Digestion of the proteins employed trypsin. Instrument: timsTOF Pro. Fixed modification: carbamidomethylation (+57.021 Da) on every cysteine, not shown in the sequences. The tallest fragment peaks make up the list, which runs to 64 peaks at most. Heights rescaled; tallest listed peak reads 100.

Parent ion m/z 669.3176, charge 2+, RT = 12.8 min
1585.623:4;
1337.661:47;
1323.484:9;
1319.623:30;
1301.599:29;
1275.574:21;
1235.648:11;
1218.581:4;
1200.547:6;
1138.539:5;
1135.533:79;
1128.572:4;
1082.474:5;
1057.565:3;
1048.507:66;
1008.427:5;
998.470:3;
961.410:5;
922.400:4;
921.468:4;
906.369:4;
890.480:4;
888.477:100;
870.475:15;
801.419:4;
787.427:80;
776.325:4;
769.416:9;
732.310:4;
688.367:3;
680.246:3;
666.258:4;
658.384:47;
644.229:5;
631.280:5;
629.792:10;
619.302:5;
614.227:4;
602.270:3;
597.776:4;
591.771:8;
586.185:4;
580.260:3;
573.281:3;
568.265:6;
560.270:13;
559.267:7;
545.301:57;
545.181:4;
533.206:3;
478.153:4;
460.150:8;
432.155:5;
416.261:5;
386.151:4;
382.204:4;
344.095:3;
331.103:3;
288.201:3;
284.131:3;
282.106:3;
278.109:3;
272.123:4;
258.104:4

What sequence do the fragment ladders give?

Converting the precursor at m/z 669.3176 (2+) to neutral mass gives 1336.621 Da.

With water plus a proton (19.018) as the starting point, the y ladder from the C-terminus reads:
y2 288.201: +269.183 = a gap that fits L/I + R (order open)
y3 416.261: +128.060 = Q
y4 545.301: +129.040 = E
y5 658.384: +113.083 = L/I
y6 787.427: +129.043 = E
y7 888.477: +101.050 = T
y8 1048.507: +160.030 = C(+57.02)
y9 1135.533: +87.026 = S
Gap from the last y ion to MH+: 202.09 = a gap that fits A + M, or T + T (order open)

So far the sequence reads (202.09 Da)SCTELEQ(269.183 Da), with masses in place of the unread parts. Read L as L or I.

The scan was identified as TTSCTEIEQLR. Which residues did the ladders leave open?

202.09 = TT (calculated 202.095)
269.183 = LR (calculated 269.185)
The whole peptide comes to 1336.629 Da, against 1336.621 measured.

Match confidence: 0.99
Annotation: y7 at 888.477, y6 at 787.427, y9 at 1135.533, y8 at 1048.507, y4 at 545.301, y5 at 658.384, y7-H2O at 870.475, y6-H2O at 769.416, y9-H2O(2+) at 559.267, y9(2+) at 568.265, b4-H2O at 432.155, y3 at 416.261, y10-H2O at 1218.581, b3-H2O at 272.123, y2 at 288.201, b6 at 680.246, b5-H2O at 533.206